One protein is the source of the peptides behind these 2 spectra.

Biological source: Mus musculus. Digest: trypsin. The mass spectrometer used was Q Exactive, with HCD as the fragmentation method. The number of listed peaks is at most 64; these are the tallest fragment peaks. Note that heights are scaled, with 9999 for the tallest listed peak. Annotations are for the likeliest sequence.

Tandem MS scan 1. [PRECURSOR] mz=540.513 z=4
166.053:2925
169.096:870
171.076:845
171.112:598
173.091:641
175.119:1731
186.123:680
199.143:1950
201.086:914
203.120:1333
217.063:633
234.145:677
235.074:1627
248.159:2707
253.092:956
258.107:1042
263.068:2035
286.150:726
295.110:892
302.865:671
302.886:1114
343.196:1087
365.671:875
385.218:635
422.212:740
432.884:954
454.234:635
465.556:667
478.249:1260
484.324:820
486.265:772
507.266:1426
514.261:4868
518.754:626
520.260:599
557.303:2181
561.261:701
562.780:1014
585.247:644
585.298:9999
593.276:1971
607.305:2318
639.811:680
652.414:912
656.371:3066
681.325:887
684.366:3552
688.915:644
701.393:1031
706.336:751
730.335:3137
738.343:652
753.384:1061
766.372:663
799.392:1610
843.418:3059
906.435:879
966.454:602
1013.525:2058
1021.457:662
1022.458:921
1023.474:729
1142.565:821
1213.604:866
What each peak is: y2 +TK (248.16); y4 +TE (478.25); y5 +D (593.28); y6 +H (730.34); y6++ (365.67); y7 +I (843.42); y7++ (422.21); y9 +GI (1013.53); y9++ (507.27); y10 +E (1142.57); y11 +A (1213.60); y11++ (607.31); b2 +ER (286.15); b3 +V (385.22); b4 +E (514.26); b5 +A (585.30); b6 +V (684.37); b7 +N(deam) (799.39); b15+++ (561.26); y10-H2O++ (562.78); a4 (486.27); a5 (557.30); a6 (656.37); internal AV (171.11); internal EA-CO (173.09); internal EA (201.09); internal N(deam)M(ox)-CO (235.07); internal HD (253.09); internal AEG (258.11); internal N(deam)M(ox) (263.07)
Top candidate: ERVEAVN(deam)M(ox)AEGIIHDTETK
Chance of being right: 98%
Competing matches: -

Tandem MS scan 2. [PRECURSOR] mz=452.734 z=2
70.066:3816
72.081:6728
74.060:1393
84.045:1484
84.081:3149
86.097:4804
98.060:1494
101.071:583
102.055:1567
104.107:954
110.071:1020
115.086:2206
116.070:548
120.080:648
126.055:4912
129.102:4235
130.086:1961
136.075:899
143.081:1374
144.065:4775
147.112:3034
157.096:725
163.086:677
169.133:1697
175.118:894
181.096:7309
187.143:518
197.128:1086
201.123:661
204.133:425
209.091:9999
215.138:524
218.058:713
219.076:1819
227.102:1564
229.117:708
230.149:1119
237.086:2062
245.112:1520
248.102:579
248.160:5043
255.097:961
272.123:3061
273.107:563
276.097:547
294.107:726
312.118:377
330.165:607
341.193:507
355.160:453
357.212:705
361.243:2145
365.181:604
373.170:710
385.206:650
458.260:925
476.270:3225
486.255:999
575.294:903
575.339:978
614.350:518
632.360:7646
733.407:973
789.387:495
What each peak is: y1 +K (147.11); y2 +T (248.16); y3 +L (361.24); y4 +D (476.27); y5 +V (575.34); y6 +G (632.36); y7 +T (733.41); b2 +(ac)-ET (273.11); y1-H2O (129.10); y1-NH3 (130.09); y2-H2O (230.15); y4-H2O (458.26); y6-H2O (614.35); b2-H2O (255.10); b3-H2O (312.12); a1 (144.07); a2 (245.11); internal GVD (272.12); internal DLT (330.17); internal TGVD (373.17); internal GVDL (385.21); V immonium (72.08); T immonium (74.06); E-H2O immonium (84.05); K-NH3 immonium (84.08); L/I immonium (86.10); E immonium (102.06)
Top candidate: (ac)-ETGVDLTK
Chance of being right: 85%
Competing matches: -

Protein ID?
Stress-70 protein, mitochondrial (Hspa9, P38647).

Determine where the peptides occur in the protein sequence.
ETGVDLTK (293-300), ERVEAVNMAEGIIHDTETK (577-595).

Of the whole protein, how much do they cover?
A total of 27 of 679 residues (4%).